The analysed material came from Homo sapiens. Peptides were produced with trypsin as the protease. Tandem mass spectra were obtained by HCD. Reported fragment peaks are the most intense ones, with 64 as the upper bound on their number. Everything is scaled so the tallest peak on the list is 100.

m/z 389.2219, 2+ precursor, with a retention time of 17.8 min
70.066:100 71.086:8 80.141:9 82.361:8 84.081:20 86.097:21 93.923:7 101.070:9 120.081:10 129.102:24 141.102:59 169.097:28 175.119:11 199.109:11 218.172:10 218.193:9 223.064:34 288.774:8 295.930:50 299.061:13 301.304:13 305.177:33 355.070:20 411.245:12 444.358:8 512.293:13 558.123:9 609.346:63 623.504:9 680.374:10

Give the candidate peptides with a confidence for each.
PAPTHVR (98%)

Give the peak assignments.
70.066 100 P immonium
71.086 8 n/a
80.141 9 n/a
82.361 8 n/a
84.081 20 n/a
86.097 21 n/a
93.923 7 n/a
101.070 9 n/a
120.081 10 n/a
129.102 24 n/a
141.102 59 a2+
169.097 28 b2+
175.119 11 y1+
199.109 11 int. PT
218.172 10 n/a
218.193 9 n/a
223.064 34 n/a
288.774 8 n/a
295.930 50 n/a
299.061 13 n/a
301.304 13 n/a
305.177 33 y5++
355.070 20 n/a
411.245 12 y3+
444.358 8 n/a
512.293 13 y4+
558.123 9 n/a
609.346 63 y5+
623.504 9 n/a
680.374 10 n/a